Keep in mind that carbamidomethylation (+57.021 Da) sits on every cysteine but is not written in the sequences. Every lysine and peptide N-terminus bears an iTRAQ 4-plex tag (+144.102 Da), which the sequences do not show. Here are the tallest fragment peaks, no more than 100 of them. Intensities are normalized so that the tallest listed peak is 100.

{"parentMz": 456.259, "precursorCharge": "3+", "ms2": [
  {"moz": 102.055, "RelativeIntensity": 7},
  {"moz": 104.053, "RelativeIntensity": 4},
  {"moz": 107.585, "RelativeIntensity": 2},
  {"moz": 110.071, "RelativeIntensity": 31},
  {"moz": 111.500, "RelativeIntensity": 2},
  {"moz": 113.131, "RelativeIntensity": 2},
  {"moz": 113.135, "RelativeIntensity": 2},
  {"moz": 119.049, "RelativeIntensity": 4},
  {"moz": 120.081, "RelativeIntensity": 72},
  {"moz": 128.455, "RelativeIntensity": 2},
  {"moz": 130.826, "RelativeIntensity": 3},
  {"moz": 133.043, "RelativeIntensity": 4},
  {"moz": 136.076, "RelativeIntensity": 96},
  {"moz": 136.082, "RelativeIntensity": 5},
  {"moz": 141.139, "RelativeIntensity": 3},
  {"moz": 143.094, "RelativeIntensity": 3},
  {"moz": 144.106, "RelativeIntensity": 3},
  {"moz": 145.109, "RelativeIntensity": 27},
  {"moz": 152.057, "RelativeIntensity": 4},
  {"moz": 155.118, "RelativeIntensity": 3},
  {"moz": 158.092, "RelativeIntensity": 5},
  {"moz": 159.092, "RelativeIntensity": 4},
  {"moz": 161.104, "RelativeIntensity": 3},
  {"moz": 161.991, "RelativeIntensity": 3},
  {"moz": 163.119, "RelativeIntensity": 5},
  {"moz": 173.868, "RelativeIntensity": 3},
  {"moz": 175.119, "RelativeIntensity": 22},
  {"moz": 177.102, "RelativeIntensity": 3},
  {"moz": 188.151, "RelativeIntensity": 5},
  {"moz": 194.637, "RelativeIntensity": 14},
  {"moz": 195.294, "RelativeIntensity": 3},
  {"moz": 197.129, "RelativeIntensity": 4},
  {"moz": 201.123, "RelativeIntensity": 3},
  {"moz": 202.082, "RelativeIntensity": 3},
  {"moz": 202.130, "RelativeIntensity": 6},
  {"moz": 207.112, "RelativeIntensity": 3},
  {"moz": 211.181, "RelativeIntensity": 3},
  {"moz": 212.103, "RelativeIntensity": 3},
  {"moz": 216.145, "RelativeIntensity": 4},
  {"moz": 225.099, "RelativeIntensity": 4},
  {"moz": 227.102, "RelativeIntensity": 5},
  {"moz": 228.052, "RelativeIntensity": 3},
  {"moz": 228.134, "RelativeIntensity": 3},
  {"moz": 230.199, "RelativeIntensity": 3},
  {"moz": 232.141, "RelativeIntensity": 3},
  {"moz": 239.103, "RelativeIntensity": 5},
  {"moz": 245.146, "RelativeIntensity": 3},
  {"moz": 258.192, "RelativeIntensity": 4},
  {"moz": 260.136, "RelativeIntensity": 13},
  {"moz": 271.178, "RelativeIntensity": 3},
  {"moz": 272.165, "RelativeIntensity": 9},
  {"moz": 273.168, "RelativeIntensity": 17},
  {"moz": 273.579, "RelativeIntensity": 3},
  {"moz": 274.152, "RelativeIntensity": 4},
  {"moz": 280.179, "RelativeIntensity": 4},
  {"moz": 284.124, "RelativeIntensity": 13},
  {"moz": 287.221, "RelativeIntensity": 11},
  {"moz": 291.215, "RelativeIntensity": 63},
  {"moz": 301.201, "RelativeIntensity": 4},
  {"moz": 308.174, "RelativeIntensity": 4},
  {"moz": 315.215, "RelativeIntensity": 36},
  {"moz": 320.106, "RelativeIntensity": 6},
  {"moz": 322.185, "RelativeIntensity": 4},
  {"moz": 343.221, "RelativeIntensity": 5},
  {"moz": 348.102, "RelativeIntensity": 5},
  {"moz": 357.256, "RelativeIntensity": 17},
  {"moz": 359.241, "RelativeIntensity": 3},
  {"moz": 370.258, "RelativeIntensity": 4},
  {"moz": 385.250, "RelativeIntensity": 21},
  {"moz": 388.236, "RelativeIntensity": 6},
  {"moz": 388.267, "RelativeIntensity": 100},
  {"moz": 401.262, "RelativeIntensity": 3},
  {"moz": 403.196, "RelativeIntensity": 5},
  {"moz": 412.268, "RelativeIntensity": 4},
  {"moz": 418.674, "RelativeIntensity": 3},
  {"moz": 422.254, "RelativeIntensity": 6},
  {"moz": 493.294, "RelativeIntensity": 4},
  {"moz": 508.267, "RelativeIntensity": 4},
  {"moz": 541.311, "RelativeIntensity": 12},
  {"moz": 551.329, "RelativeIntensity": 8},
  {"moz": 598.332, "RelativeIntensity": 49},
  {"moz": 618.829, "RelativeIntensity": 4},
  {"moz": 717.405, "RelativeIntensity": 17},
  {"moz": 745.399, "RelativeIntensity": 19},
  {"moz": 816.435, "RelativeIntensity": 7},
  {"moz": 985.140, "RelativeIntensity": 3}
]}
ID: GLPEGFAYPK
Chance of being right: 99%
Alternative assignments: none found
Mods: only the fixed ones
Molecular formula: C60[13C]6H99N13[15N]2O16
Explained intensity: 62%
Bond coverage: 9 of 9
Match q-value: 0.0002
Protein match: Sulfide:quinone oxidoreductase, mitochondrial (Sqor, Q9R112)
Protein's organism: Mus musculus
Residues whose order the peaks leave open: none
Fragment assignments: [(291.215, "y1 +K"), (388.267, "y2 +P"), (194.637, "y2++"), (551.329, "y3 +Y"), (202.130, "b1 +G"), (315.215, "b2 +L"), (412.268, "b3 +P"), (541.311, "b4 +E"), (598.332, "b5 +G"), (745.399, "b6 +F"), (816.435, "b7 +A"), (370.258, "y2-H2O"), (287.221, "a2"), (717.405, "a6"), (227.102, "int. PE"), (284.124, "int. PEG"), (102.055, "imm(E)"), (120.081, "imm(F)"), (136.076, "imm(Y)"), (145.109, "whole tag")]

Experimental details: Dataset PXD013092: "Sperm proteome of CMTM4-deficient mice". The sample is from Mus musculus. Conditions of this sample: material: sperm; itraq mix: Cmtm4 knockout and wild type. The digestion used trypsin. The spectra were recorded on Q Exactive.